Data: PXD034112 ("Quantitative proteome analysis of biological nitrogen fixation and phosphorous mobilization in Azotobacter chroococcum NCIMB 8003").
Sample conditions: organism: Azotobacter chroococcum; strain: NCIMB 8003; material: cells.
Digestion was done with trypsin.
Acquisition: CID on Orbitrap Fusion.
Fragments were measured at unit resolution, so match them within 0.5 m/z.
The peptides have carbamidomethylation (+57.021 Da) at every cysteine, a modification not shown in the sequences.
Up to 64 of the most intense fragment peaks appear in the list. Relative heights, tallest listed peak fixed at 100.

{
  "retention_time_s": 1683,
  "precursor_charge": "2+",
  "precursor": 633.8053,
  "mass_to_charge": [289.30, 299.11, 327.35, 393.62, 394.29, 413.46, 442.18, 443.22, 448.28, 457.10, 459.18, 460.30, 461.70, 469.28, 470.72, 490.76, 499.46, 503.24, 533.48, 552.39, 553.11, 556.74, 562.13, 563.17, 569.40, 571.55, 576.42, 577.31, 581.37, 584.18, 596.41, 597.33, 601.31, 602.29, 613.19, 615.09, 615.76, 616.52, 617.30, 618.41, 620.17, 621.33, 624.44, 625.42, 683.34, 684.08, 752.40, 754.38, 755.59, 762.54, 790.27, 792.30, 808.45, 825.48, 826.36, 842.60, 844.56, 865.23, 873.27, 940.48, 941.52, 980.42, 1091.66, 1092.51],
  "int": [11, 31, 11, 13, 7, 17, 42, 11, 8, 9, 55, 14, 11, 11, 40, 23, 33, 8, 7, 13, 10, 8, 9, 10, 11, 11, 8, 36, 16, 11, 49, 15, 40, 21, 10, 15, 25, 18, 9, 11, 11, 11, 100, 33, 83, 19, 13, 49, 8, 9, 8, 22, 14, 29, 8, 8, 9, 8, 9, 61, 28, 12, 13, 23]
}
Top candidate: YYDAASHGLNR, 99%
Molecular formula: C55H79N17O18; Theoretical neutral mass: 1265.5789 Da; Error: +13.5 ppm; Bonds covered: 10 of 10; Precursor neutral mass: 1265.596 Da
Ion assignments:
624.44	prec-H2O²⁺
683.34	y6
940.48	y9
459.18	y4
596.41	y5
754.38	y7
442.18	b3
470.72	y9²⁺
299.11	a2
825.48	y8
941.52	y9 M+1
1092.51	b10
413.46	y8²⁺
597.33	y5 M+1
460.30	y4 M+1
808.45	y8-NH3 or b7
552.39	y10²⁺
443.22	b3 M+1
584.18	b5
289.30	y2
826.36	y8 M+1
865.23	b8
790.27	b7-H2O